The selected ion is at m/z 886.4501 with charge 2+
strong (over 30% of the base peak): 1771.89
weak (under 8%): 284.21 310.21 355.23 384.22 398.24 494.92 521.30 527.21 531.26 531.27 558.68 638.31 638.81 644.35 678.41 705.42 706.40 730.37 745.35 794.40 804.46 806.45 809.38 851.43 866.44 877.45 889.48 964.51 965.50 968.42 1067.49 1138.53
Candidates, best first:
  ALVAAAHAVC(cam)PYSNATR, very likely
Elemental formula: C76H122N24O23S
Precursor mass error: +1.2 ppm
Explained intensity: 80%
Cleavages seen: 7 of 16
Source protein: Organic hydroperoxide resistance protein (CCNA_00963, A0A0H3C6V9)
Protein positions: 110-126
Precursor neutral mass: 1770.886 Da
Interpreted peaks:
  355.23 b4
  531.26 y5-NH3
  531.27 b11++
  705.42 b8
  794.40 y15++
  804.46 b9
  877.45 precursor-H2O++
  964.51 b10
  968.42 y8
  1067.49 y9
  1138.53 y10
  1771.89 precursor

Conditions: The sample analysed here came from Caulobacter vibrioides NA1000. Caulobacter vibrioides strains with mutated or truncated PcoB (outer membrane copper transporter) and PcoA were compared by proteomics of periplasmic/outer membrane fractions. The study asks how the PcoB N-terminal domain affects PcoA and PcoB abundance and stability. The sample: strain: NA1000; medium: PYE. Enzymatic digestion was performed using trypsin. Tandem mass spectra were obtained on timsTOF Pro.